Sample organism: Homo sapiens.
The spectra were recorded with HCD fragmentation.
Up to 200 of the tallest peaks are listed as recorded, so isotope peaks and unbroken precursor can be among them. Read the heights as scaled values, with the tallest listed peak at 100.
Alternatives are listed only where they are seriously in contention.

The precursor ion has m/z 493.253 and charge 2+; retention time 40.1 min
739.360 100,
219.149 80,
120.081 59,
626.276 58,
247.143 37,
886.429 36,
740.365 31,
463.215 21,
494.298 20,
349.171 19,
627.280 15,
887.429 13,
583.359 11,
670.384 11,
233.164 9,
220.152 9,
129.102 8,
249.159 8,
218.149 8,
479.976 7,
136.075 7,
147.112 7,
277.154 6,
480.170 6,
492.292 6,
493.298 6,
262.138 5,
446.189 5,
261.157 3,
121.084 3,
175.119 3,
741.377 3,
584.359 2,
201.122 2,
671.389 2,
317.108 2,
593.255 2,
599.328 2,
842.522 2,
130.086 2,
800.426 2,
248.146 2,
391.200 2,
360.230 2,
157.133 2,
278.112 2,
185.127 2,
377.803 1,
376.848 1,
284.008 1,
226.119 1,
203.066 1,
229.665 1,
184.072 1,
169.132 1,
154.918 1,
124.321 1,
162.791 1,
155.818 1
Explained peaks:
120.081,immonium F
121.084,immonium F isotope
129.102,y1-H2O
130.086,y1-NH3
136.075,immonium Y
147.112,y1
203.066,int SD
219.149,a2
220.152,a2 isotope
233.164,int FI-CO
247.143,b2
248.146,b2 isotope
249.159,int IY-CO
261.157,int FI
262.138,y2
277.154,int IY
278.112,int YN
317.108,int NSD
349.171,y3
360.230,b3
391.200,int IYN
446.189,y4-NH3
463.215,y4
480.170,int YNSD
626.276,y5
627.280,y5 isotope
739.360,y6
740.365,y6 isotope
886.429,y7
887.429,y7 isotope
Ranked matches:
- VFIYNSDK | 99%
Chemical formula: C46H68N10O14 | Monoisotopic mass: 984.4916 Da | Bonds covered: 7 of 7 | Source protein: Kinesin-like protein KIF1B (KIF1B, O60333) | Organism: Homo sapiens | Measured neutral mass: 984.491 Da